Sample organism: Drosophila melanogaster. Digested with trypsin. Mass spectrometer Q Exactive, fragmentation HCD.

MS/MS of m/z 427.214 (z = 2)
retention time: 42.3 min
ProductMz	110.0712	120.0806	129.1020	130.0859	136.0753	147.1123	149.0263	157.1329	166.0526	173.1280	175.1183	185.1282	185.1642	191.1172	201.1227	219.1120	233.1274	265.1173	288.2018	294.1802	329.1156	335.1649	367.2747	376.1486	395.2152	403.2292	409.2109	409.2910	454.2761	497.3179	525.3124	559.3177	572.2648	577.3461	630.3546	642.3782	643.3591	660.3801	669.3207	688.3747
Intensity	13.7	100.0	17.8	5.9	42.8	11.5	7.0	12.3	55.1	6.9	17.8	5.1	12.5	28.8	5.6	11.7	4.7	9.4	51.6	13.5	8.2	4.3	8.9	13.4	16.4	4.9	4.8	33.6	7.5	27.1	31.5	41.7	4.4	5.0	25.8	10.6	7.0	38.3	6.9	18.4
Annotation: 166.0526 = y1 +M(+15.99); 329.1156 = y2 +Y; 454.2761 = b4; 525.3124 = b5 +A; 688.3747 = b6 +Y; 265.1173 = y2-CH4SO; 497.3179 = a5; 660.3801 = a6; 395.2152 = parent-CH4SO 2+; 136.0753 = imm Y
Sequences that fit:
1. RPLSAYM(+15.99) (prob. 95%)
Formula: C37H60N10O11S; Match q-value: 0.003